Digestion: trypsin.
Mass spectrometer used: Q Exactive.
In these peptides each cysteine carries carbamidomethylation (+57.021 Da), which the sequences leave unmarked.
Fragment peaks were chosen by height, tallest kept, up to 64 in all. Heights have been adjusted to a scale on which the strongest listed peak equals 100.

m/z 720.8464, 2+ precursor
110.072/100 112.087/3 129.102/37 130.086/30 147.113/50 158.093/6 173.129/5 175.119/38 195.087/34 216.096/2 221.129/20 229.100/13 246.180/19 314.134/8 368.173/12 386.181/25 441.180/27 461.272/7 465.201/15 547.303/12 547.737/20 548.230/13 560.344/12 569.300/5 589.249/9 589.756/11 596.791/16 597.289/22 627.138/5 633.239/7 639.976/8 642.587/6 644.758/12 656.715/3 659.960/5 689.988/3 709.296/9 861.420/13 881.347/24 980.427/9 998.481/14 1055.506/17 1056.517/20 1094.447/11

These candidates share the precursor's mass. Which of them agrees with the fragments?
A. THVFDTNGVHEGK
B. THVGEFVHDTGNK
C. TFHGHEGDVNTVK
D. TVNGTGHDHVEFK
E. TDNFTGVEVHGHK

Option C, TFHGHEGDVNTVK. Ion types: b and y; matched: 2 for A, 1 for B, 15 for C, 1 for D and 1 for E.

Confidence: almost certain
Fragment matches: 110.072 H immonium | 129.102 y(1)-H2O | 130.086 y(1)-NH3 | 147.113 y(1) | 195.087 int HG | 216.096 int NT | 221.129 a(2) | 246.180 y(2) | 368.173 b(3)-H2O | 386.181 b(3) | 441.180 b(8)++ | 461.272 y(4) | 547.737 b(10)++ | 560.344 y(5) | 589.249 b(11)-H2O++ | 589.756 b(11)-NH3++ | 596.791 y(11)++ | 597.289 y(11)++ isotope | 709.296 b(6) | 861.420 y(8) | 881.347 b(8) | 980.427 b(9) | 998.481 y(9) | 1055.506 y(10) | 1056.517 y(10) isotope | 1094.447 b(10)